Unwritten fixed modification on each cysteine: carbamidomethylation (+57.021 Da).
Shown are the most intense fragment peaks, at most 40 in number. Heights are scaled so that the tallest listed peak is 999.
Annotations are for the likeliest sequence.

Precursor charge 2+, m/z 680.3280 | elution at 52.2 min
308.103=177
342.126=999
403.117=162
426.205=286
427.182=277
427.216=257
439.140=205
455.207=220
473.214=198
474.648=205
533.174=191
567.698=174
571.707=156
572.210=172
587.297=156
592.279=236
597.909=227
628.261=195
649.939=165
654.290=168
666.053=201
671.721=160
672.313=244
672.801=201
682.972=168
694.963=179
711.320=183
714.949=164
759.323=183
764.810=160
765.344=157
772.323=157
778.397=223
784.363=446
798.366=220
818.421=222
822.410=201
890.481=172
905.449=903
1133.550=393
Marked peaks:
y(7)	818.421
y(8) +S	905.449
y(10) +DI	1133.550
b(3) +PED	342.126
b(4) +I	455.207
b(7) +SEL	784.363
a(4)	427.216
Top candidate: PEDISELETAQK (prob. 75%)
Measured neutral mass: 1358.641 Da

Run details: Proteolytic enzyme: trypsin. The experiment used timsTOF Pro as its mass spectrometer.